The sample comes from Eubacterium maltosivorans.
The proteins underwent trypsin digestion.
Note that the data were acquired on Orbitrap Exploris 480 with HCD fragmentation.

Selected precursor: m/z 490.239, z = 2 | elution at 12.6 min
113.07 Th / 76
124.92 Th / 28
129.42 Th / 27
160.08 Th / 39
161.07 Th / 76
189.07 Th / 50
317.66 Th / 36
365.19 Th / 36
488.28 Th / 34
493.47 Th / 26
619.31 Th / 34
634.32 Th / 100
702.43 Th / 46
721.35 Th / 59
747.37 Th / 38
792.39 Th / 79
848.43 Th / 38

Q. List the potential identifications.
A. MTQMLEAR - 99%

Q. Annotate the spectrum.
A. 747.37 y6; 848.43 y7; 365.19 y6-H2O++; 619.31 y5; 488.28 y4

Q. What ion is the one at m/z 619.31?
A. m/z: 619.31 | Ion: y5 | Description: the last 5 residues (MLEAR), charge 1+

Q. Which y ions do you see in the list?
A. y4, y5, y6 and y7.

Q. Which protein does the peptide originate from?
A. Phosphomethylpyrimidine synthase (CPZ25_011280, A0A4V1GM33), residues 1 to 8.